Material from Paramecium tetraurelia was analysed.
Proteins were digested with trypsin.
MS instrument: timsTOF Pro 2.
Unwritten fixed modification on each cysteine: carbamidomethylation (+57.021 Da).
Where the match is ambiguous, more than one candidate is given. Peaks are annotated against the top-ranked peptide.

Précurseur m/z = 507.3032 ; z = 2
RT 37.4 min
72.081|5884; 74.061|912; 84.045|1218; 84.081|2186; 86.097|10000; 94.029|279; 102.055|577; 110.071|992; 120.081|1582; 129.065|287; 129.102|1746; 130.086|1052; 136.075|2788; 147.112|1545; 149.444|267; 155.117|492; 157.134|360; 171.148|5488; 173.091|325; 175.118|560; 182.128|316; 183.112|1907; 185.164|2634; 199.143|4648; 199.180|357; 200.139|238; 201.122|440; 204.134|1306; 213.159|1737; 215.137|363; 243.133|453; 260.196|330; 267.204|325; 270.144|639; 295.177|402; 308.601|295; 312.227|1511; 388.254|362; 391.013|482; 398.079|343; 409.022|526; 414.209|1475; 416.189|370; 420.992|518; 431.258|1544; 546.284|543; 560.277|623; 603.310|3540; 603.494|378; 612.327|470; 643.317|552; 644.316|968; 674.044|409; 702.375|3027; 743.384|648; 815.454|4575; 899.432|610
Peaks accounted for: y1 (147.112); y2 (204.134); y5 (431.258); y6 (546.284); y7 (603.310); y8 (702.375); y9 (815.454); b2 (199.143); b3 (312.227); y1-H2O (129.102); y1-NH3 (130.086); a2 (171.148); int(AG) (129.065); int(VL-CO) (185.164); int(VL) (213.159); V immonium (72.081); K-NH3 immonium (84.081); L/I immonium (86.097)
Candidates:
- VVLVGDAGVGK | 0.98
Formula: C45H80N12O14
Calculated monoisotopic mass: 1012.5917 Da
Cleavages seen: 7 of 10
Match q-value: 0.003
Precursor neutral mass: 1012.592 Da
Residues the ladder does not order: A7-V9